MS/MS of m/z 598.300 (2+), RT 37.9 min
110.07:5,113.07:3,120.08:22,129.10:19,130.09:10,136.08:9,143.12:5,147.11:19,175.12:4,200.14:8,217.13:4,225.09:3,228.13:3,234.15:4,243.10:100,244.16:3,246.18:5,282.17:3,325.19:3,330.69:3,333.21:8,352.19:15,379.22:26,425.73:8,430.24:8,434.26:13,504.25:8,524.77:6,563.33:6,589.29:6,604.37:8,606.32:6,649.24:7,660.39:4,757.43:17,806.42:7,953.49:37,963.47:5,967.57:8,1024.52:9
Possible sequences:
#1 [Acetyl]-EAFSDGITSVK (prob. 90%)
Elemental formula: C52H82N12O20 | Bond coverage: 9 of 10 | Neutral mass: 1194.585 Da | Stretches of unproven order: S4-D5
Annotated peaks:
110.07:5 none,113.07:3 none,120.08:22 Imm-F,129.10:19 y1-H2O+,130.09:10 y1-NH3+,136.08:9 none,143.12:5 none,147.11:19 y1+,175.12:4 none,200.14:8 none,217.13:4 none,225.09:3 b2-H2O+,228.13:3 none,234.15:4 none,243.10:100 b2+,244.16:3 none,246.18:5 y2+,282.17:3 none,325.19:3 none,330.69:3 none,333.21:8 y3+,352.19:15 none,379.22:26 none,425.73:8 none,430.24:8 none,434.26:13 y4+,504.25:8 y10-NH3++,524.77:6 none,563.33:6 none,589.29:6 precursor-H2O++,604.37:8 y6+,606.32:6 none,649.24:7 b6+,660.39:4 none,757.43:17 none,806.42:7 y8+,953.49:37 y9+,963.47:5 none,967.57:8 none,1024.52:9 y10+

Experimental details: The sample was taken from Homo sapiens. Proteolysis: trypsin. Fragmentation: HCD.